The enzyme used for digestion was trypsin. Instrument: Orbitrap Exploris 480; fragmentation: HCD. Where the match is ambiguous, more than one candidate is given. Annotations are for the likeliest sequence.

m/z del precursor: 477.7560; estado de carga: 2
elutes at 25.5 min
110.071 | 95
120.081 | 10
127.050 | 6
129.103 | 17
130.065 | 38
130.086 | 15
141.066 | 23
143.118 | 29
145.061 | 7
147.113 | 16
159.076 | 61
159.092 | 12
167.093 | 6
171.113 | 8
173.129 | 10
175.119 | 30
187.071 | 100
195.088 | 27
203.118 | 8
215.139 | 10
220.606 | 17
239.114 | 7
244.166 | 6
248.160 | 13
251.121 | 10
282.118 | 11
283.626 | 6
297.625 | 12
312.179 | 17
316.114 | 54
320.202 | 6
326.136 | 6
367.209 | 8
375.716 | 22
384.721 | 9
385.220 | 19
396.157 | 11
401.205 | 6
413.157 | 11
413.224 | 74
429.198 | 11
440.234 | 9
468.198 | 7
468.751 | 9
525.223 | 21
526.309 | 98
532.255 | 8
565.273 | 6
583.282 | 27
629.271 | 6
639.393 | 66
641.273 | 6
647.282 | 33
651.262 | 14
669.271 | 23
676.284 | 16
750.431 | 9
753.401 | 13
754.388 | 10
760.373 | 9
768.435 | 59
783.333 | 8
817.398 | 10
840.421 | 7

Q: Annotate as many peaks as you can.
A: immonium H (110.071) | a2 (159.076) | y1 (175.119) | b2 (187.071) | int LT (215.139) | int TH (239.114) | y2 (312.179) | b3 (316.114) | y5^2 (320.202) | y6-H2O^2 (375.716) | y6^2 (384.721) | a4 (401.205) | y3 (413.224) | b4 (429.198) | y7-H2O^2 (440.234) | p-H2O^2 (468.751) | y4 (526.309) | y5 (639.393) | y6-H2O (750.431) | y6 (768.435)

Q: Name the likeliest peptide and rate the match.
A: GEELLTHR 99%